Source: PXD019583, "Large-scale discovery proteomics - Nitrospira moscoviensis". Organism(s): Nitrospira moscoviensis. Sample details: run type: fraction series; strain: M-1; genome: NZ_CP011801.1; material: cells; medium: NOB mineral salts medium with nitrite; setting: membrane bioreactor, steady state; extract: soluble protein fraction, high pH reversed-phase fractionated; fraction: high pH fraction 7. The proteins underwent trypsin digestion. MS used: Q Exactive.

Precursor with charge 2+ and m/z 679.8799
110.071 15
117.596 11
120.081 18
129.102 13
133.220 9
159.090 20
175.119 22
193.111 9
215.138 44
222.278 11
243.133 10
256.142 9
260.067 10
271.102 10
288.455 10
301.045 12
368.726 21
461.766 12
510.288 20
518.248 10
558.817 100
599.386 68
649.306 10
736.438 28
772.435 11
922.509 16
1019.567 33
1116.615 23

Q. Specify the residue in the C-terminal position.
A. The residue is arginine (R).

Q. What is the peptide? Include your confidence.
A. ELPPWHPLTIR
Confidence: very strong

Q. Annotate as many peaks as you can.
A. 175.12 is y1, 599.39 is y5, 736.44 is y6, 368.73 is y6^2, 922.51 is y7, 461.77 is y7^2, 1019.57 is y8, 510.29 is y8^2, 1116.62 is y9, 558.82 is y9^2, 243.13 is b2, 215.14 is a2, 518.25 is int. PPWH, 110.07 is imm. H, 159.09 is imm. W

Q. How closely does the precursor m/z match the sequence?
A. By calculation the m/z is 679.8826, which means an error of -4.0 ppm.

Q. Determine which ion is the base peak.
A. mz=558.817; ion=y9^2; description=the last 9 residues (PPWHPLTIR), charge 2+

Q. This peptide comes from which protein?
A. TniQ domain-containing protein (NITMOv2_0117, A0A0K2G7H6), residues 63 to 73.

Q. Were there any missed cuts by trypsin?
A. The peptide contains none.